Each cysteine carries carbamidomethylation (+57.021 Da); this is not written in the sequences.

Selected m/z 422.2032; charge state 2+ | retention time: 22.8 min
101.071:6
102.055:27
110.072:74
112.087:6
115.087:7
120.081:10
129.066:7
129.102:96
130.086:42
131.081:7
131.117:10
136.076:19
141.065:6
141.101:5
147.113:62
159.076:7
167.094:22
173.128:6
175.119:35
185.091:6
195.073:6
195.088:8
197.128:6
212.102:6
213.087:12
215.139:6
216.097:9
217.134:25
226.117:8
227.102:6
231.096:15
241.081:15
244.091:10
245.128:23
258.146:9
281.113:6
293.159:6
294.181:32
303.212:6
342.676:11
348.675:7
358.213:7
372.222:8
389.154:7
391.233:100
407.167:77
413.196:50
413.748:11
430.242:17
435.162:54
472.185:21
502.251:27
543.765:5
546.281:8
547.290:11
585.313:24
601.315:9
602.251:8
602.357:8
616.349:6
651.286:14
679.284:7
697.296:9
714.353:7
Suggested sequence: EEGHPFK, probability 98%
Calculated mass: 842.3923 Da
Share of listed intensity explained: 60%
Source protein: Reticulon-3 (Rtn3, Q9ES97)
Position in protein: 839-845
Species: Mus musculus
Specificity: one end was not made by the enzyme
Stretches of unproven order: G3-H4
Assigned peaks: 391.233 = y3, 129.102 = y1-H2O, 110.072 = H immonium, 147.113 = y1, 435.162 = b4-H2O, 413.196 = prec-H2O²⁺, 130.086 = y1-NH3, 294.181 = y2, 102.055 = a1, 217.134 = internal-PF-CO, 585.313 = y5, 245.128 = internal-PF, 167.094 = internal-GH-CO, 241.081 = b2-H2O, 231.096 = a2, 120.081 = F immonium, 697.296 = b6, 195.088 = internal-GH, 679.284 = b6-H2O, 348.675 = y6-H2O²⁺, 714.353 = y6, 293.159 = y5²⁺

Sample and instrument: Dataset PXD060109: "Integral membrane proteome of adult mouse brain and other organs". Sampled organism(s): Mus musculus. Sample conditions: genotype: wild type; material: intestine; extract: integral membrane fraction (carbonate-extracted); time: adult. The sample was digested using trypsin.